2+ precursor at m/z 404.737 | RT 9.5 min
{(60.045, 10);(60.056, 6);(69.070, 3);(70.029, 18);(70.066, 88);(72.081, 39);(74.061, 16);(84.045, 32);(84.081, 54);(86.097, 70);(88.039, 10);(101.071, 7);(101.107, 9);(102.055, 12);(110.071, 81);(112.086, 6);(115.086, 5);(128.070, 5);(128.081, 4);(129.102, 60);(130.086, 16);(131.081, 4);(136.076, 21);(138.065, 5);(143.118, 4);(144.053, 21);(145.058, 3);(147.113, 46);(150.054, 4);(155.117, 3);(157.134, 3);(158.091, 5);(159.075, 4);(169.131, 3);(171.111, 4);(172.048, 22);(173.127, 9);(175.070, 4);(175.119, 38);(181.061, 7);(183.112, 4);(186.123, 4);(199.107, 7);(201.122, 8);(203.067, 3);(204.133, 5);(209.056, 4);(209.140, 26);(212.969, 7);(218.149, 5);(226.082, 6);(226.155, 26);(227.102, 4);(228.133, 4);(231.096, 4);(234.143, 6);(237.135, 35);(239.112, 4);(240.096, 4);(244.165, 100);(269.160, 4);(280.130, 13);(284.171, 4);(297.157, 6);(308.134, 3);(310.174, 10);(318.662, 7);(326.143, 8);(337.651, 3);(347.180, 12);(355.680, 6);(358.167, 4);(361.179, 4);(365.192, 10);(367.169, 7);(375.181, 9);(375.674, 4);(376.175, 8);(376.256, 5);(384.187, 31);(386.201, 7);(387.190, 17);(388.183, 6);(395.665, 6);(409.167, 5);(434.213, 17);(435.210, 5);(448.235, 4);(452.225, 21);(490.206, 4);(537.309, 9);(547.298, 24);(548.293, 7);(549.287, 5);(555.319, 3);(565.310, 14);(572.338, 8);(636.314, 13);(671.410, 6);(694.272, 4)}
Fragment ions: 147.113 -> y1, 244.165 -> y2, 572.338 -> y5, 671.410 -> y6, 237.135 -> b2, 365.192 -> b3, 452.225 -> b4, 565.310 -> b5, 129.102 -> y1-H2O, 130.086 -> y1-NH3, 226.155 -> y2-H2O, 555.319 -> y5-NH3, 347.180 -> b3-H2O, 434.213 -> b4-H2O, 547.298 -> b5-H2O, 209.140 -> a2, 173.127 -> int. SI-CO, 183.112 -> int. SI-H2O, 201.122 -> int. SI, 228.133 -> int. VQ, 60.045 -> Imm-S, 70.066 -> Imm-P, 72.081 -> Imm-V, 84.045 -> Imm-Q-NH3, 84.081 -> Imm-K-NH3, 86.097 -> Imm-L/I, 101.071 -> Imm-Q, 101.107 -> Imm-K, 110.071 -> Imm-H
Sequence: HVQSIPK
Conf.: near certain
Mods: none | Chemical formula: C36H61N11O10 | Explained intensity: 61% | Cleavages seen: 6 of 6

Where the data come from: The sample is from Bos taurus. Conditions of this sample: strain: German Holstein; material: kidney cortex and medulla; medium: total mixed ration, 15% crude protein. The proteins were cleaved with trypsin. Which instrument? Q Exactive HF.